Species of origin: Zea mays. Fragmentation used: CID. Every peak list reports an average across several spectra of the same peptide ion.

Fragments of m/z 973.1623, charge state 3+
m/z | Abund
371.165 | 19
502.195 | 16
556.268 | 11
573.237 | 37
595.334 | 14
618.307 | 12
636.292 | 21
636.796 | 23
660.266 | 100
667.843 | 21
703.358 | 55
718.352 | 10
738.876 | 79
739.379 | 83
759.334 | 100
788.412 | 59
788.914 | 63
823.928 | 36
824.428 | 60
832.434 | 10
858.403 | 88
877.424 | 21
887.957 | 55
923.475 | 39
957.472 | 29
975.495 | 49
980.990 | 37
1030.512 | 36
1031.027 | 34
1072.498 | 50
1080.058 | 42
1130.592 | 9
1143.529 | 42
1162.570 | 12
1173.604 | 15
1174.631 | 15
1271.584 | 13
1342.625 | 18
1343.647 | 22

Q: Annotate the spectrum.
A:
y4	371.165
y5	502.195
y6	573.237
b6-H2O	595.334
b12++	618.307
y13++	636.292
y13++ M+1	636.796
y7	660.266
b13++	667.843
b14++	703.358
b15++	738.876
b15++ M+1	739.379
y8	759.334
b16++	788.412
b16++ M+1	788.914
b17++	823.928
b17++ M+1	824.428
y9	858.403
b18++	887.957
b19++	923.475
y10	957.472
b20++	980.990
b21++	1030.512
y22++	1031.027
y11	1072.498
b22++	1080.058
y12	1143.529
y13	1271.584
y14	1342.625
y14 M+1	1343.647

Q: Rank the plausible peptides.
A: LVEASLEDHAGLVAAVAQADVVVSAMSGAH 99%

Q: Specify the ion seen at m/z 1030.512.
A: m/z 1030.512 is b21++: the first 21 residues (LVEASLEDHAGLVAAVAQADV), charge 2+.

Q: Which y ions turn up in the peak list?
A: y4, y5, y6, y7, y8, y9, y10, y11, y12, y13, y14 and y22.

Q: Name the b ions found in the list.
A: b12, b13, b14, b15, b16, b17, b18, b19, b20, b21 and b22.